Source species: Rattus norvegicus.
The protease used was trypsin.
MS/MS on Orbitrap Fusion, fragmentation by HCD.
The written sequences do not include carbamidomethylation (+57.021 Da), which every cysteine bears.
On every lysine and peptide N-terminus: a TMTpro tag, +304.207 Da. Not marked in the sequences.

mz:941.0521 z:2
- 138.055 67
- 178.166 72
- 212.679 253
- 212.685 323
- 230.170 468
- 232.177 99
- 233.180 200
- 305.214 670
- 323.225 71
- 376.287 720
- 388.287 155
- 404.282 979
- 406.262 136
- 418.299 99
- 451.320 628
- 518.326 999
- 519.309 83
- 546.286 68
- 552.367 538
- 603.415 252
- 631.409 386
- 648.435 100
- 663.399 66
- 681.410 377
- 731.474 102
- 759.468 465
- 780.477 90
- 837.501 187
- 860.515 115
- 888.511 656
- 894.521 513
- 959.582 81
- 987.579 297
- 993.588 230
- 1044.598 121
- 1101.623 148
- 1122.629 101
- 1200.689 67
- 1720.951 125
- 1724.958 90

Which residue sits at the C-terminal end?
It is lysine (K).

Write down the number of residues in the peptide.
Length: 12 residues.

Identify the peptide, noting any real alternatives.
VNLQEVGGVETK (firm)

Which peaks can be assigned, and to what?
{"intact tag": 305.214, "a1": 376.287, "b1": 404.282, "y1": 451.320, "b2": 518.326, "y2": 552.367, "a3": 603.415, "b3": 631.409, "y3-H2O": 663.399, "y3": 681.410, "a4": 731.474, "b4": 759.468, "y4": 780.477, "y5": 837.501, "a5": 860.515, "b5": 888.511, "y6": 894.521, "a6": 959.582, "b6": 987.579, "y7": 993.588, "b7": 1044.598, "b8": 1101.623, "y8": 1122.629, "b9": 1200.689}

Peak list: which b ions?
b1, b2, b3, b4, b5, b6, b7, b8 and b9.

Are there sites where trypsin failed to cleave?
None.

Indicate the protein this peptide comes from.
Sorting nexin 25 (Snx25, A0A8I5ZS17), residues 680 to 691.